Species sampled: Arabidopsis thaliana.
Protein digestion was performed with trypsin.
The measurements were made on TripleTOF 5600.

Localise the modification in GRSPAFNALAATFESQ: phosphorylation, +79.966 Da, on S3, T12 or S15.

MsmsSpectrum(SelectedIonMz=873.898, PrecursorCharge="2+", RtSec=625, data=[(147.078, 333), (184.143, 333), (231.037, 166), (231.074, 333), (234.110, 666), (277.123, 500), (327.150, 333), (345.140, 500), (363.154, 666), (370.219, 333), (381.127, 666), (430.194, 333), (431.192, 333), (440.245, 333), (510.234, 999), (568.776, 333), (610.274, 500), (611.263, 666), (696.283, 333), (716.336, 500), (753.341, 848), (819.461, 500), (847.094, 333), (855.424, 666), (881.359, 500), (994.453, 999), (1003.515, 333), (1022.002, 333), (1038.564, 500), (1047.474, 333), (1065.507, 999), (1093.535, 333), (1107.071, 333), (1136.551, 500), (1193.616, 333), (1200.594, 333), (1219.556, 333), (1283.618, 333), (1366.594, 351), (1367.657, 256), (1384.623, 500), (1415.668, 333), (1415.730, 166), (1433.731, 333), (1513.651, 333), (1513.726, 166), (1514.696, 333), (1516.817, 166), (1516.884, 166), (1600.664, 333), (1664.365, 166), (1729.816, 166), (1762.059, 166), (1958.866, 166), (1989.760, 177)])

S3 is the site: GRS[Phospho]PAFNALAATFESQ. The signal assigned to y7 at 753.341, b9 at 994.453 and b10 at 1065.507 is compatible with S3 and not with T12. There is a fit between y7 at 753.341, b9 at 994.453 and b10 at 1065.507 and S3, and none between y7 at 753.341, b9 at 994.453 and b10 at 1065.507 and S15.

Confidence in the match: 99%
Fragment annotation: 147.078 [y1], 234.110 [y2], 345.140 [y3-H2O], 363.154 [y3], 381.127 [b3], 568.776 [b11++], 610.274 [b12-H2O++], 611.263 [y5], 696.283 [b6], 753.341 [y7], 881.359 [b8], 994.453 [b9], 1038.564 [b11-H3PO4], 1047.474 [b10-H2O], 1065.507 [b10], 1219.556 [b12-H2O], 1384.623 [b13], 1415.730 [b14-H3PO4]